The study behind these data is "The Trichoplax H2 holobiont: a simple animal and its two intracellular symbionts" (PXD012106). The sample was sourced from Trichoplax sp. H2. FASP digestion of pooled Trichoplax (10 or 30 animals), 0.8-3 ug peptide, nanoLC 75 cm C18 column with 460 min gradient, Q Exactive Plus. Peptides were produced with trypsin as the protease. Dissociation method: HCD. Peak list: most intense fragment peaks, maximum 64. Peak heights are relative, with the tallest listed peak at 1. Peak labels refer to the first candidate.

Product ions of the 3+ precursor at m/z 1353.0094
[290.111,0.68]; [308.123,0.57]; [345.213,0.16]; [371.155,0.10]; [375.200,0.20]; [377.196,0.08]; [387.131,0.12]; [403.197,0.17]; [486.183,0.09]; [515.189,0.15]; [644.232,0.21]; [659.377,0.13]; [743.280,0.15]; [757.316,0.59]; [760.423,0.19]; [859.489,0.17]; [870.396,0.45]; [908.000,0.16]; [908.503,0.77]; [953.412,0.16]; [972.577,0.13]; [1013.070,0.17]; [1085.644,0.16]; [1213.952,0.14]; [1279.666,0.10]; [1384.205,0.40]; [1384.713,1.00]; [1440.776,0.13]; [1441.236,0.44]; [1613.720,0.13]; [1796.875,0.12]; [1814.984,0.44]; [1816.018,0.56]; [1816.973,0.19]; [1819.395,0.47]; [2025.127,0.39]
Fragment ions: 345.213 y3 +PTK | 659.377 y6 +GEK | 760.423 y7 +T | 859.489 y8 +V | 972.577 y9 +L | 1085.644 y10 +L | 1814.984 y16 | 908.000 y16^2+ | 2025.127 y18 +PL | 1013.070 y18^2+ | 1384.205 y26^2+ | 1440.776 y27^2+ +L | 308.123 b3 +GYS | 290.111 b3-H2O | 403.197 b4-H2O | 371.155 internal PSAD | 387.131 internal PEC(cam) | 486.183 internal PSADD | 515.189 internal PEC(cam)Q | 644.232 internal PEC(cam)QE | 757.316 internal PEC(cam)QEI | 1384.713 y26^2+ iso1
Best match: GYSIPEC(cam)QEILPSADDGAEPLPEGLFWLLVTGEKPTK
Assignment confidence: 90%
Modifications: carbamidomethylation on C7; Monoisotopic mass: 4056.0078 Da; Explained intensity: 62%; Measured neutral mass: 4056.006 Da